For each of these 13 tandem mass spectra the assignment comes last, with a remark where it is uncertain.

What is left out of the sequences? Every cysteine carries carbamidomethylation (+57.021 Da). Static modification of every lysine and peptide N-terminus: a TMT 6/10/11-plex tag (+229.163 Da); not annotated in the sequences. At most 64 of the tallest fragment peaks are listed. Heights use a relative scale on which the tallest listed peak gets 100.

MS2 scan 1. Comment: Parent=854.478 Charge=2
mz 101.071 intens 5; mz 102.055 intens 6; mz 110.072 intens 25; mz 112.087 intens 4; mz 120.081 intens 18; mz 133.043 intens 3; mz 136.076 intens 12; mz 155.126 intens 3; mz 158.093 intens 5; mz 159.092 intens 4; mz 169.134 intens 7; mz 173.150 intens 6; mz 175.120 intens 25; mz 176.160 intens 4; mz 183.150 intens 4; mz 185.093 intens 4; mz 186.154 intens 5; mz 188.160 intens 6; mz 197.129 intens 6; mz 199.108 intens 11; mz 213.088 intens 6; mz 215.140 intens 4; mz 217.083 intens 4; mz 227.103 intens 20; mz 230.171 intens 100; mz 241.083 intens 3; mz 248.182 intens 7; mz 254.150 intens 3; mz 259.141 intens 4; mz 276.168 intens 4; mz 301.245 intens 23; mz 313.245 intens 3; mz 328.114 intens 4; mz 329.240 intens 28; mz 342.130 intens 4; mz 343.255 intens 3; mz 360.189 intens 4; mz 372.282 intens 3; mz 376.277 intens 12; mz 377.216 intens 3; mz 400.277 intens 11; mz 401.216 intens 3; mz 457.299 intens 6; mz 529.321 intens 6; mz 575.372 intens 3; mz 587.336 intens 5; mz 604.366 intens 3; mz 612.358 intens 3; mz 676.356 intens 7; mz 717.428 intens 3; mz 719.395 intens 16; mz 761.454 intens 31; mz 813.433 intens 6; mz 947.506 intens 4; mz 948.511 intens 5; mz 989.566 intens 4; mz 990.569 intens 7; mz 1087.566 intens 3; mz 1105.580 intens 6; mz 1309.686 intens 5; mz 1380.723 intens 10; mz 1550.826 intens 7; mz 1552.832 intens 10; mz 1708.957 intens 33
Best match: VAGFDLDGTLITTR (99%)
Chemical formula: C73[13C]4H127N18[15N]O24 | Protein match: Bifunctional polynucleotide phosphatase/kinase (PNKP, Q96T60)
Interpreted peaks:
175.120 → y1
276.168 → y2
377.216 → y3
761.454 → y7
989.566 → y9
329.240 → b1
400.277 → b2
457.299 → b3
604.366 → b4
719.395 → b5
947.506 → b7
1105.580 → b9
158.093 → y1-17
259.141 → y2-17
360.189 → y3-17
1087.566 → b9-18
301.245 → a1
372.282 → a2
112.087 → Imm-R-17
120.081 → Imm-F
230.171 → tag ion

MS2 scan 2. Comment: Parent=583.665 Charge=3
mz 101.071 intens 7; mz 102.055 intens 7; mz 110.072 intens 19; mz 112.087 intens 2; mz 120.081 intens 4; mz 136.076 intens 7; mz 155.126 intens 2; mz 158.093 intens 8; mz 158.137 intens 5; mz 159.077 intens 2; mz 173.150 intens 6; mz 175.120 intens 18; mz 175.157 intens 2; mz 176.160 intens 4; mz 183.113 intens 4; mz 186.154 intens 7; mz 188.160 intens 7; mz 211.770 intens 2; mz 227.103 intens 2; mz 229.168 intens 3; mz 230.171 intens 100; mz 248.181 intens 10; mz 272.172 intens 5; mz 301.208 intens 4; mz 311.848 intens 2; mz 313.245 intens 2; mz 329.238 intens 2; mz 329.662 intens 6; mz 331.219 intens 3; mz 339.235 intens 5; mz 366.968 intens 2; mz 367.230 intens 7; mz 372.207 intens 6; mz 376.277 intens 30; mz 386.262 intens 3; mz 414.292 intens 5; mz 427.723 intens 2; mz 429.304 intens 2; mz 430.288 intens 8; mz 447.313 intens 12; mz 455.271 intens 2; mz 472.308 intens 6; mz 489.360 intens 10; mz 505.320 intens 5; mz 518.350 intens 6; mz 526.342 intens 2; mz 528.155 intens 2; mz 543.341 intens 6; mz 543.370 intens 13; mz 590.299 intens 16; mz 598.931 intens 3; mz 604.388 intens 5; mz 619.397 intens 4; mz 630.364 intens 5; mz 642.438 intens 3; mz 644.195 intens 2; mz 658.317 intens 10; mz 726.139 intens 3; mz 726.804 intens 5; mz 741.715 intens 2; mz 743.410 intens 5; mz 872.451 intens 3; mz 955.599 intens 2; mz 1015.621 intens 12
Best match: AIESNQSSVDLK (90%)
Chemical formula: C69[13C]8H131N17[15N]2O26 | Protein match: Nuclear exosome regulator NRDE2 (NRDE2, Q9H7Z3)
Interpreted peaks:
376.277 → y1
489.360 → y2
604.388 → y3
301.208 → b1
414.292 → b2
543.341 → b3
630.364 → b4
101.071 → Imm-Q
102.055 → Imm-E
230.171 → tag ion

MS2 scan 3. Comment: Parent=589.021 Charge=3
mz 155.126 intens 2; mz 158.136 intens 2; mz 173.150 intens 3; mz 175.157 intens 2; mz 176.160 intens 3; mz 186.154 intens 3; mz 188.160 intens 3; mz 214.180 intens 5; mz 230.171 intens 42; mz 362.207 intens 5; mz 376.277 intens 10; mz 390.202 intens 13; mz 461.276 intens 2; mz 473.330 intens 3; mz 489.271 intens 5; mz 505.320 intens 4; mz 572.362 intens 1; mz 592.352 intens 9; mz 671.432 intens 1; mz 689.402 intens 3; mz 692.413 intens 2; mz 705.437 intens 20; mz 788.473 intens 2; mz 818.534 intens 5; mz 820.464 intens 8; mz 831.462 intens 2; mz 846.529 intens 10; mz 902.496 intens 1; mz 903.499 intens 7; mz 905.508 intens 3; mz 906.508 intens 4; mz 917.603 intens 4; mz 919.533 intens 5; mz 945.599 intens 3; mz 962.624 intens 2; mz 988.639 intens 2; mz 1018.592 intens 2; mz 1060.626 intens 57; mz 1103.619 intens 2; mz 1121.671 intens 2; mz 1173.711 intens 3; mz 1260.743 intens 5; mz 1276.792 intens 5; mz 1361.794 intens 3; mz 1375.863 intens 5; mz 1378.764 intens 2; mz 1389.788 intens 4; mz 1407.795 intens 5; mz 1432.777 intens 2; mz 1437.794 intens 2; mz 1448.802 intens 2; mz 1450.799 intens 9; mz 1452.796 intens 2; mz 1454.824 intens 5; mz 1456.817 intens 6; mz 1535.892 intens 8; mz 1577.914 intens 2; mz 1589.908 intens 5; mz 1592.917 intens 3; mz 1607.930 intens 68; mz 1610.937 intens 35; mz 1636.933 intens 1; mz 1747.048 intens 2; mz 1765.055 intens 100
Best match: CVKVDLSEK (99%)
Chemical formula: C69[13C]12H140N15[15N]3O22S | Protein match: Matrin-3 (MATR3, P43243)
Interpreted peaks:
376.277 → y1
505.320 → y2
592.352 → y3
705.437 → y4
820.464 → y5
919.533 → y6
1276.792 → y7
1375.863 → y8
390.202 → b1
489.271 → b2
846.529 → b3
945.599 → b4
1060.626 → b5
1173.711 → b6
1260.743 → b7
1389.788 → b8
362.207 → a1
461.276 → a2
818.534 → a3
917.603 → a4
1361.794 → a8
1765.055 → precursor
572.362 → KVD internal
671.432 → VKVD internal
230.171 → tag ion

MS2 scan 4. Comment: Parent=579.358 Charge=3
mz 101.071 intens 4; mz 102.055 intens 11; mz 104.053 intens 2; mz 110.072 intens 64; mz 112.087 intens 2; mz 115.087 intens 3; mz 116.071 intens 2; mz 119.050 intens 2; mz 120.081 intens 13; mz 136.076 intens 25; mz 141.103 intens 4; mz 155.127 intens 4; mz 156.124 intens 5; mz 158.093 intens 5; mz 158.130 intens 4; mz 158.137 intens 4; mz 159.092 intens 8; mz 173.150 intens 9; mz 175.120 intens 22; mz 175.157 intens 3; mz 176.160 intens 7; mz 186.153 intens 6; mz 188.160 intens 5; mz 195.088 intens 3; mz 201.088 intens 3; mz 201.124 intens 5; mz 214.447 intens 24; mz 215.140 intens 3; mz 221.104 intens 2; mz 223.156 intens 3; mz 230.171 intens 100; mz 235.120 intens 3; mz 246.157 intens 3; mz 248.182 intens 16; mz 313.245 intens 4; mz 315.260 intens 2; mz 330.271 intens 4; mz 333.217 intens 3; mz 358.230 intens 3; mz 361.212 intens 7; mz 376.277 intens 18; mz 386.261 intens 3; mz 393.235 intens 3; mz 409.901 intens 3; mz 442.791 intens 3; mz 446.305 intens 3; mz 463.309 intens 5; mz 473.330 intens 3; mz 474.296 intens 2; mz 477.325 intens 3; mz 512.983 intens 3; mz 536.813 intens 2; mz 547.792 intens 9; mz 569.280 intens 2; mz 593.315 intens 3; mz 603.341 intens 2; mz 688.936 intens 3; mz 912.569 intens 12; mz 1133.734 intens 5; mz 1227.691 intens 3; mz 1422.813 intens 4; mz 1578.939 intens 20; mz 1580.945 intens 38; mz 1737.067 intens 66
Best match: MIEAIKESK (90%)
Chemical formula: C69[13C]12H141N14[15N]3O21S | Protein match: FACT complex subunit SPT16 (SUPT16H, Q9Y5B9)
Interpreted peaks:
376.277 → y1
463.309 → y2
1133.734 → y6
361.212 → b1
474.296 → b2
603.341 → b3
223.156 → y2-18^2
333.217 → a1
446.305 → a2
102.055 → Imm-E
104.053 → Imm-M
230.171 → tag ion

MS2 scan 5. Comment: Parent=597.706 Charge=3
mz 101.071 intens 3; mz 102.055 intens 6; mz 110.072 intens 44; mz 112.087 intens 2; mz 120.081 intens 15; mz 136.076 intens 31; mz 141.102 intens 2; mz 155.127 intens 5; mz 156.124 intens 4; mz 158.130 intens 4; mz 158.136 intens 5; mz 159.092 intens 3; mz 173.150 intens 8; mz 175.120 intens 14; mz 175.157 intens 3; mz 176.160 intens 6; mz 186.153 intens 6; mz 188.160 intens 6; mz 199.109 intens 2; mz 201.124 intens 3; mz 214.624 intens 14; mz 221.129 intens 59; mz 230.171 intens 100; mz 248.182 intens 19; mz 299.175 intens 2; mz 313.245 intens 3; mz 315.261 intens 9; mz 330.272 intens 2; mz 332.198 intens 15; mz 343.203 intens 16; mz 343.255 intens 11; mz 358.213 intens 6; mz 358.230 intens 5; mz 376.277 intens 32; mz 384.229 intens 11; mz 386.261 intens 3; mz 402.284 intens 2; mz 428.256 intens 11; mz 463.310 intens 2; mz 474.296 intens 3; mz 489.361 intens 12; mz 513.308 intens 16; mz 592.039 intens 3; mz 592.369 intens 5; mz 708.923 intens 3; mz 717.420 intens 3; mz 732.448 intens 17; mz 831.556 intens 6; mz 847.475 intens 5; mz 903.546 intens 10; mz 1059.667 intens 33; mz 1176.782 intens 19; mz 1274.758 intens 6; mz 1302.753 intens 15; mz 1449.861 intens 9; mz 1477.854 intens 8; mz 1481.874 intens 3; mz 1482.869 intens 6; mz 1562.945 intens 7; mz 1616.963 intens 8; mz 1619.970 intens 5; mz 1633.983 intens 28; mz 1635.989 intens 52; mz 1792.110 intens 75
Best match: IMKLDNEIK (99%)
Chemical formula: C72[13C]12H146N15[15N]3O21S | Protein match: DNA repair protein RAD50 (RAD50, Q92878)
Interpreted peaks:
376.277 → y1
489.361 → y2
732.448 → y4
847.475 → y5
343.255 → b1
474.296 → b2
831.556 → b3
1059.667 → b5
1302.753 → b7
358.213 → y4-17^2
315.261 → a1
1274.758 → a7
102.055 → Imm-E
230.171 → tag ion

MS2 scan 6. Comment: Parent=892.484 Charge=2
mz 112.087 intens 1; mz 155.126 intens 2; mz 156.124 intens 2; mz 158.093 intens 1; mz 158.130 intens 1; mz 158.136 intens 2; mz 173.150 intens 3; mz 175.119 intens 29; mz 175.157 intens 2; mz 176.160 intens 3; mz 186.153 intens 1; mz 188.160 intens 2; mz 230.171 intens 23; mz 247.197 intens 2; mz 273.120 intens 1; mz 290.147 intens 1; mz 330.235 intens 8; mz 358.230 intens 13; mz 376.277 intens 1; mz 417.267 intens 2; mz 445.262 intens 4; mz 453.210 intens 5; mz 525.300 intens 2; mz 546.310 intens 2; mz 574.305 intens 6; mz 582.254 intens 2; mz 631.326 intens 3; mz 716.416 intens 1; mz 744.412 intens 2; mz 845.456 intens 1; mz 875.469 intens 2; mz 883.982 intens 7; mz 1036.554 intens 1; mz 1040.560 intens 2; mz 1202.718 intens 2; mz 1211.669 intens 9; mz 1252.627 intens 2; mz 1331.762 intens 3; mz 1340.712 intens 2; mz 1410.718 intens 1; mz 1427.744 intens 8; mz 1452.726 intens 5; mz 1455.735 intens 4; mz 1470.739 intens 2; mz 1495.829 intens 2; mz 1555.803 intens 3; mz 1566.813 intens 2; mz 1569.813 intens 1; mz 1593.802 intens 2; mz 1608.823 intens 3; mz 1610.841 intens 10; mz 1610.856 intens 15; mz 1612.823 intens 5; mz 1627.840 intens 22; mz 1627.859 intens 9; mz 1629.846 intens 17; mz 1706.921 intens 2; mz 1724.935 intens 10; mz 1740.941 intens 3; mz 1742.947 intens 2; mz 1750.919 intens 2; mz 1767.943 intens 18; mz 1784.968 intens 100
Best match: QSEGLTKEYDR (99%)
Chemical formula: C71[13C]8H128N18[15N]2O26 | Protein match: B-cell receptor-associated protein 31 (BCAP31, P51572)
Interpreted peaks:
175.119 → y1
290.147 → y2
453.210 → y3
582.254 → y4
1040.560 → y6
358.230 → b1
445.262 → b2
574.305 → b3
631.326 → b4
744.412 → b5
845.456 → b6
1202.718 → b7
1331.762 → b8
158.093 → y1-17
273.120 → y2-17
330.235 → a1
417.267 → a2
546.310 → a3
716.416 → a5
112.087 → Imm-R-17
230.171 → tag ion

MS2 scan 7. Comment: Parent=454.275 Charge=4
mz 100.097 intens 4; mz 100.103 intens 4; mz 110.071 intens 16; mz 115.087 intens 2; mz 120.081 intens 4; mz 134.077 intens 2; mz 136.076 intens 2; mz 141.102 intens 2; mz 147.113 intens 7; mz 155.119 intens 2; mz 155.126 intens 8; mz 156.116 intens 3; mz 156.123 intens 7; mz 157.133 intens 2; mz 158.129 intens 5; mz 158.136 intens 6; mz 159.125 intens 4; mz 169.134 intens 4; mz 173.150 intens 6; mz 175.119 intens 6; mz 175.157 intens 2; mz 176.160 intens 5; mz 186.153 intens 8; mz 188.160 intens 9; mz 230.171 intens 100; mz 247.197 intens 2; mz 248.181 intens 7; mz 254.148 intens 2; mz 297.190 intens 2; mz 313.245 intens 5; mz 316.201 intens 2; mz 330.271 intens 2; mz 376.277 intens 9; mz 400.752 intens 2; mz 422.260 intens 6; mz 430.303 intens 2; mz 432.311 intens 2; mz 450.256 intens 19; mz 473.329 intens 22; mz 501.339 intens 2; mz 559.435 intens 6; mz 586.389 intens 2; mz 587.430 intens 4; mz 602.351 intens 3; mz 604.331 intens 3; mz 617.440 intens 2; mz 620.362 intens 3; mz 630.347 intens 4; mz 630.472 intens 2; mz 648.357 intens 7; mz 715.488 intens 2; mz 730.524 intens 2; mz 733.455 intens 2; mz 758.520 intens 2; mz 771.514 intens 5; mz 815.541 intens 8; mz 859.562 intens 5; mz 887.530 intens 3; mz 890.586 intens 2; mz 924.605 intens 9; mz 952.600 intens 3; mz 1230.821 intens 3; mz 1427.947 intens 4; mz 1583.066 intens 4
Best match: RVEPGFVPNKGR (60%)
Interpreted peaks:
175.119 → y1
400.752 → y5^2
604.331 → b9-18^2
586.389 → a3
120.081 → Imm-F
230.171 → tag ion

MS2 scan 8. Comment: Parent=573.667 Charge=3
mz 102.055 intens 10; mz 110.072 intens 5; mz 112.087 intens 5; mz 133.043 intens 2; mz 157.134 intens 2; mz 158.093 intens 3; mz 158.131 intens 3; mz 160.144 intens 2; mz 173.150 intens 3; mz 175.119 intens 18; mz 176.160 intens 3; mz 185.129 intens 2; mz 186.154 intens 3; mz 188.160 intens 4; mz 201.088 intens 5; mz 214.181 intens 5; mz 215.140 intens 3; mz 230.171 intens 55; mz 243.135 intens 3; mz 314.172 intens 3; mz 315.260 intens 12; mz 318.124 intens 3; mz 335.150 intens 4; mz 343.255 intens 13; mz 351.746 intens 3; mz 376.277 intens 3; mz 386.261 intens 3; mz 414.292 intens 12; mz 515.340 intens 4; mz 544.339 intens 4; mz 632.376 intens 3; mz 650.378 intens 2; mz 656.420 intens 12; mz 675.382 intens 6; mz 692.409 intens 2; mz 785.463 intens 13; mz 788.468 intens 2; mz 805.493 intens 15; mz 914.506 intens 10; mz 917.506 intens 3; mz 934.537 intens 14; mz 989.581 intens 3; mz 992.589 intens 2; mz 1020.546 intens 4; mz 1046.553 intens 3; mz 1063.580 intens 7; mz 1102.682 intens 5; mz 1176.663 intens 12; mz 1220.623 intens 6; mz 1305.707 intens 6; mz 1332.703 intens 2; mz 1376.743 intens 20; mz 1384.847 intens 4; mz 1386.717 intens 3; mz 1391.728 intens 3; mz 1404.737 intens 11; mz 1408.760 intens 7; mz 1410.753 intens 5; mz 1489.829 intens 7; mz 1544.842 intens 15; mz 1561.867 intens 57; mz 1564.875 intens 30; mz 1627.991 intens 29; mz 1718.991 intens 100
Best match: LAEIEEIKCR (99%)
Chemical formula: C69[13C]8H133N17[15N]2O22S | Protein match: Early endosome antigen 1 (EEA1, Q15075)
Interpreted peaks:
175.119 → y1
335.150 → y2
692.409 → y3
805.493 → y4
934.537 → y5
1063.580 → y6
1176.663 → y7
1305.707 → y8
1376.743 → y9
343.255 → b1
414.292 → b2
656.420 → b4
785.463 → b5
914.506 → b6
1384.847 → b8
158.093 → y1-17
318.124 → y2-17
675.382 → y3-17
788.468 → y4-17
917.506 → y5-17
1046.553 → y6-17
315.260 → a1
515.340 → a3
1718.991 → precursor
314.172 → AEI internal
102.055 → Imm-E
112.087 → Imm-R-17
133.043 → Imm-C(cam)
230.171 → tag ion

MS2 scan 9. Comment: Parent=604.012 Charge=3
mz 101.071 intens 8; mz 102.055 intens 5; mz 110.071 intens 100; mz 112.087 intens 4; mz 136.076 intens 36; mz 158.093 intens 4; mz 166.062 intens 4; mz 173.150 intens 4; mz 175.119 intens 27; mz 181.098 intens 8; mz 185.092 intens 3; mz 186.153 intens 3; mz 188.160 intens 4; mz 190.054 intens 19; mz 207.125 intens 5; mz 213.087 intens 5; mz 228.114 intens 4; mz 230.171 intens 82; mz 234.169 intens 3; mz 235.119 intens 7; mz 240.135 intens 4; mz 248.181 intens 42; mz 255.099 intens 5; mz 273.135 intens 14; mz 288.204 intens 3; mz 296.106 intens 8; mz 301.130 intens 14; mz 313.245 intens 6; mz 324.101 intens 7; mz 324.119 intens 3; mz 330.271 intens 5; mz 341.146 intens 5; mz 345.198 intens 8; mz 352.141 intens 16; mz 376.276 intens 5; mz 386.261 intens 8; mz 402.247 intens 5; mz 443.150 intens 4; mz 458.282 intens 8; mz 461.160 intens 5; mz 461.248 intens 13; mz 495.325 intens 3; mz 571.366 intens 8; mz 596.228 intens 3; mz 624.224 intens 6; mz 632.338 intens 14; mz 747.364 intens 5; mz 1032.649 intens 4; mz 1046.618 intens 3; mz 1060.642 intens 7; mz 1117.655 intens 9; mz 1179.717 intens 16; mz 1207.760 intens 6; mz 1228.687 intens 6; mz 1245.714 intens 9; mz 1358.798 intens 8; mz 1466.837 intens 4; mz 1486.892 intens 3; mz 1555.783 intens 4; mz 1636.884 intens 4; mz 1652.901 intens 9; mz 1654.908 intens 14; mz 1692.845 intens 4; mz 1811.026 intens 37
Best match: DLLQSSYNKQR (90%)
Chemical formula: C73[13C]8H134N20[15N]2O24 | Protein match: Small ribosomal subunit protein mS29 (DAP3, P51398)
Interpreted peaks:
175.119 → y1
345.198 → b1
458.282 → b2
571.366 → b3
158.093 → y1-17
101.071 → Imm-Q
112.087 → Imm-R-17
136.076 → Imm-Y
230.171 → tag ion

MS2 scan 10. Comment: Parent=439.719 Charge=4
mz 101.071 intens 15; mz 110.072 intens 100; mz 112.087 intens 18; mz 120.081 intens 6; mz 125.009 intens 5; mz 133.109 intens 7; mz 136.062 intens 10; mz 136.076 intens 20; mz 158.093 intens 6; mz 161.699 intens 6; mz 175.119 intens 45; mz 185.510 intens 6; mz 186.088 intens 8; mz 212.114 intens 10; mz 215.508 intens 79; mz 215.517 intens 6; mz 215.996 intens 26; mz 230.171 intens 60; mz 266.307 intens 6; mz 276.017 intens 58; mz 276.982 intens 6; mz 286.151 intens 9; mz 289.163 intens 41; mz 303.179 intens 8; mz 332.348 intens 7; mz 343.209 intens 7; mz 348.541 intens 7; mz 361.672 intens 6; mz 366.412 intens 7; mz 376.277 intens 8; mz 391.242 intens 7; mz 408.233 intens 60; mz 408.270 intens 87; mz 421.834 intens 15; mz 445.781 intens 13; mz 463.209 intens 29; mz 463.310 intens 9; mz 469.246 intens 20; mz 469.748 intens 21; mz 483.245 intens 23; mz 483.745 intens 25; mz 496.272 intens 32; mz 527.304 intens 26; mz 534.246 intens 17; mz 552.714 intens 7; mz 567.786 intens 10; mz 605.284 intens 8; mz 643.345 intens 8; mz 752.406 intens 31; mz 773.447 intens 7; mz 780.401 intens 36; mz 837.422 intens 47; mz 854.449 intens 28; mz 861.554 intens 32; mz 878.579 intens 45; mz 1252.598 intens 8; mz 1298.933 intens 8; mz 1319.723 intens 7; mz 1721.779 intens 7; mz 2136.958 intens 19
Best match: EHFHGQVSAACQR (99%)
Chemical formula: C71[13C]4H115N24[15N]O22S | Protein match: Ras-related protein Rab-36 (RAB36, O95755)
Interpreted peaks:
175.119 → y1
303.179 → y2
463.209 → y3
534.246 → y4
605.284 → y5
496.272 → b2
643.345 → b3
780.401 → b4
837.422 → b5
483.245 → b6^2
158.093 → y1-17
286.151 → y2-17
567.786 → b8-17^2
752.406 → a4
101.071 → Imm-Q
110.072 → Imm-H
112.087 → Imm-R-17
120.081 → Imm-F
230.171 → tag ion
483.745 → b6^2 13C

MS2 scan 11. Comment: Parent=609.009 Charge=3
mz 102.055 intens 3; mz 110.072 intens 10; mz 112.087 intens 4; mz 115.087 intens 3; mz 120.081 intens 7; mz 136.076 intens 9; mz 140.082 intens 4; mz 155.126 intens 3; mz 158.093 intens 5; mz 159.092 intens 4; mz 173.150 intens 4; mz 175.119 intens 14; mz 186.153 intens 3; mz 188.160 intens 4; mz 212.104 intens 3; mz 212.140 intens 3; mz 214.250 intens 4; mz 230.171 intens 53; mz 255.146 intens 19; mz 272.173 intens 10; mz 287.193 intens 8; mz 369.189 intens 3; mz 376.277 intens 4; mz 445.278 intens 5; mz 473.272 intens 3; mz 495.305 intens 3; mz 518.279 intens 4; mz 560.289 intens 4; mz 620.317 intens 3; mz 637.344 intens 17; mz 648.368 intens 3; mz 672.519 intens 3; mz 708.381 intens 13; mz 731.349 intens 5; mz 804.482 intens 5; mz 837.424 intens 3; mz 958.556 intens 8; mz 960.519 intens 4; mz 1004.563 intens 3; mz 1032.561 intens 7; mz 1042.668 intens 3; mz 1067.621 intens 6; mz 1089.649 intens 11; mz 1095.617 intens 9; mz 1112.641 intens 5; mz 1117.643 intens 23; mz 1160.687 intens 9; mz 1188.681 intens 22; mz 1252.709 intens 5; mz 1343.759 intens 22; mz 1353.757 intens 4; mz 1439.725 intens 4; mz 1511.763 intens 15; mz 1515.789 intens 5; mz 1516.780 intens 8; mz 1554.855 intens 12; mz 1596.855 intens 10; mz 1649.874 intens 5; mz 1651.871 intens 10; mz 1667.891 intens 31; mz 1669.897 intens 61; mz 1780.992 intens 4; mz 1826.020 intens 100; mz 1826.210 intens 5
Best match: GWTGKEAPGPNPR (99%)
Chemical formula: C76[13C]8H131N21[15N]2O22 | Protein match: MTOR-associated protein MEAK7 (MEAK7, Q6P9B6)
Interpreted peaks:
175.119 → y1
272.173 → y2
637.344 → y6
708.381 → y7
837.424 → y8
287.193 → b1
473.272 → b2
1117.643 → b6
1188.681 → b7
158.093 → y1-17
255.146 → y2-17
369.189 → y3-17
620.317 → y6-17
445.278 → a2
1089.649 → a6
1160.687 → a7
102.055 → Imm-E
112.087 → Imm-R-17
159.092 → Imm-W
230.171 → tag ion

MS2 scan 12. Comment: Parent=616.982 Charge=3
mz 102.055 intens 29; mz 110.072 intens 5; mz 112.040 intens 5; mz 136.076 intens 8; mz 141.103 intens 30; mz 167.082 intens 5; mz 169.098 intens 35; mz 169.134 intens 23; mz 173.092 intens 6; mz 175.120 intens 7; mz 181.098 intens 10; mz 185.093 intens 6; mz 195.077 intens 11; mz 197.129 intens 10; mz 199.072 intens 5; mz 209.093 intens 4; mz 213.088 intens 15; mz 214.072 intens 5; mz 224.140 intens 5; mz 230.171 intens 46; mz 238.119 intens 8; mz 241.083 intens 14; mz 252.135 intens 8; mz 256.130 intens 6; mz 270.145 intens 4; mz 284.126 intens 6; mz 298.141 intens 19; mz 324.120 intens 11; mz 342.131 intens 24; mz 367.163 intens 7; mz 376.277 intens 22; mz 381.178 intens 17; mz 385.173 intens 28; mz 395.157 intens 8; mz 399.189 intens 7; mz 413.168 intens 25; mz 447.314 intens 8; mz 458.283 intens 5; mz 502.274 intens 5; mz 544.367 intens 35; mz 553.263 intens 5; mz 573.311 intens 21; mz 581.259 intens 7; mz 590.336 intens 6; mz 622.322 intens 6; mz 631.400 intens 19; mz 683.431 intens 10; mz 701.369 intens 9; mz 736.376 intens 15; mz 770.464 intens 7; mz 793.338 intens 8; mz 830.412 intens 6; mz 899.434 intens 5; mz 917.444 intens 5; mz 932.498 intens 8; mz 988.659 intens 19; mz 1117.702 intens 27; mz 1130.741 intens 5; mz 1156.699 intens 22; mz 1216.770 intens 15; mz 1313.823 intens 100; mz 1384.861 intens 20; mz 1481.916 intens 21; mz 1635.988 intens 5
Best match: LDDQESPVYAAQQR (90%)
Chemical formula: C76[13C]4H126N21[15N]O28 | Protein match: Paired amphipathic helix protein Sin3a (SIN3A, Q96ST3)
Interpreted peaks:
175.120 → y1
502.274 → y4
736.376 → y6
932.498 → y8
458.283 → b2
573.311 → b3
701.369 → b4
830.412 → b5
917.444 → b6
899.434 → b6-18
102.055 → Imm-E
136.076 → Imm-Y
230.171 → tag ion

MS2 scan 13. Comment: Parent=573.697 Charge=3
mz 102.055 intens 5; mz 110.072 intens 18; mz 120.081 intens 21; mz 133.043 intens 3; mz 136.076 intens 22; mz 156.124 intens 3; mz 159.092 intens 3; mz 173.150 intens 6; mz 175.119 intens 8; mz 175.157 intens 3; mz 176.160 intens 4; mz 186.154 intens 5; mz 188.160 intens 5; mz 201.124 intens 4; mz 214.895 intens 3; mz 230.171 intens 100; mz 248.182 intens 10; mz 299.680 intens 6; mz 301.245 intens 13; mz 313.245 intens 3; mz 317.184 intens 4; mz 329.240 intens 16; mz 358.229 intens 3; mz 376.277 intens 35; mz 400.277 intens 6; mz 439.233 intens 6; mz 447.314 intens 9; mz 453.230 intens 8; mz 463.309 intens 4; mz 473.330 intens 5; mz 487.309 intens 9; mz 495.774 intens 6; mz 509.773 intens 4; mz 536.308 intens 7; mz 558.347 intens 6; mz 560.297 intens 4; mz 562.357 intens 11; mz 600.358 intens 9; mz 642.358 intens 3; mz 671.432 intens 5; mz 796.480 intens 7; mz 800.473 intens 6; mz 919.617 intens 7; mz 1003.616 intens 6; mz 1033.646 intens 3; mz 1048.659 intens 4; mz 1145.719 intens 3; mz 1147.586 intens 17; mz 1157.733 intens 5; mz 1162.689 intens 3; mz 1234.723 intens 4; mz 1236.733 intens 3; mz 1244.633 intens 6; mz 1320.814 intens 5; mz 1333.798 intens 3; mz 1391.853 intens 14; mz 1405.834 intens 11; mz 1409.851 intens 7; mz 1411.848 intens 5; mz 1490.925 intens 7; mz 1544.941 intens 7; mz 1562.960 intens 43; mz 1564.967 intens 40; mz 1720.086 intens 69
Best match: VASALEKWK (99%)
Chemical formula: C72[13C]12H138N15[15N]3O19 | Protein match: Tyrosine-protein kinase BAZ1B (BAZ1B, Q9UIG0)
Interpreted peaks:
376.277 → y1
562.357 → y2
919.617 → y3
1048.659 → y4
329.240 → b1
400.277 → b2
487.309 → b3
558.347 → b4
671.432 → b5
800.473 → b6
1157.733 → b7
301.245 → a1
102.055 → Imm-E
159.092 → Imm-W
230.171 → tag ion

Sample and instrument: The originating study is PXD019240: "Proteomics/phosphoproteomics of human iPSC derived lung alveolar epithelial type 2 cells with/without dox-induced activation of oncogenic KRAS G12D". This one is from Homo sapiens. Digestion enzyme: trypsin. Instrument used: Q Exactive HF-X. Fragment m/z values are singly charged equivalents where a charge could be assigned, and as recorded otherwise.